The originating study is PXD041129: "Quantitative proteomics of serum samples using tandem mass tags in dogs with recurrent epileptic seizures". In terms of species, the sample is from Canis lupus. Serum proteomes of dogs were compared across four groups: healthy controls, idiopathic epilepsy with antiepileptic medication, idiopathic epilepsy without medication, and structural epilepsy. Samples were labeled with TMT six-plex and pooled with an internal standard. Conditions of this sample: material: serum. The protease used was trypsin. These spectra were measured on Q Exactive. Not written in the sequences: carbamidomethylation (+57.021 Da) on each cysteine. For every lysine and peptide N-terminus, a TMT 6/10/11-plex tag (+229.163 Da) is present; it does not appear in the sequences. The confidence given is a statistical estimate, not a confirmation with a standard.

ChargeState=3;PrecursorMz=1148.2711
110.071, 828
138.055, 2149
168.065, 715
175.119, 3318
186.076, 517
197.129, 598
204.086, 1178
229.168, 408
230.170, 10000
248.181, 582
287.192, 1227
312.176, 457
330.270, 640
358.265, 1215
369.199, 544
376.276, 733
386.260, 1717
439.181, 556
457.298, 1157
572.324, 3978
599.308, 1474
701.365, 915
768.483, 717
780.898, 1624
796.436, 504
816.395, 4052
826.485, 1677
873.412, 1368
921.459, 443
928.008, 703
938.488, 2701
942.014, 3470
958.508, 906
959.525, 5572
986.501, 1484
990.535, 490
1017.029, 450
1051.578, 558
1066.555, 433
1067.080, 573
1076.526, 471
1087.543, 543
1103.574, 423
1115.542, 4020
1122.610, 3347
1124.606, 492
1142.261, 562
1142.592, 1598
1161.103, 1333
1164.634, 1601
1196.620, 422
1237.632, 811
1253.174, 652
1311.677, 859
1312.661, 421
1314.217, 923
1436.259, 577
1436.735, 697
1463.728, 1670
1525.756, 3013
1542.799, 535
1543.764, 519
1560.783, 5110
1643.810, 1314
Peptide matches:
1. GVADEDGLEPVVDKPPEDALPLEMVGHR	0.99
Mass error: +1.7 ppm
Backbone bonds with an ion: 22 of 27
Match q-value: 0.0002
From protein: Inter-alpha-trypsin inhibitor heavy chain H1 (ITIH1, A0A8I3Q1V1)
Species: Canis lupus
Order not fixed by the main ion series: P10-V11, P16-E17, P21-E23, M24-V25
Identified fragments:
m/z 110.071: imm(H)
m/z 175.119: y1
m/z 197.129: PV internal
m/z 230.170: whole tag
m/z 287.192: b1
m/z 312.176: y2
m/z 358.265: a2
m/z 369.199: y3
m/z 386.260: b2
m/z 439.181: PPED internal
m/z 457.298: b3
m/z 572.324: b4
m/z 599.308: y5
m/z 701.365: b5
m/z 768.483: PVVDK internal
m/z 780.898: y14(2+)
m/z 816.395: b6
m/z 873.412: b7
m/z 921.459: y8-NH3
m/z 938.488: y8
m/z 942.014: b14(2+)
m/z 958.508: a8
m/z 959.525: y15(2+)
m/z 986.501: b8
m/z 990.535: b15(2+)
m/z 1017.029: y16(2+)
m/z 1051.578: y9
m/z 1087.543: a9
m/z 1103.574: b17(2+)
m/z 1115.542: b9
m/z 1122.610: y10
m/z 1142.261: prec-H2O(3+)
m/z 1142.592: prec-NH3(3+)
m/z 1161.103: b18(2+)
m/z 1164.634: y19(2+)
m/z 1196.620: b19(2+)
m/z 1237.632: y11
m/z 1253.174: b20(2+)
m/z 1311.677: b11
m/z 1314.217: y22(2+)
m/z 1436.259: y24(2+)
m/z 1463.728: y13
m/z 1525.756: b13
m/z 1543.764: y14-NH3
m/z 1560.783: y14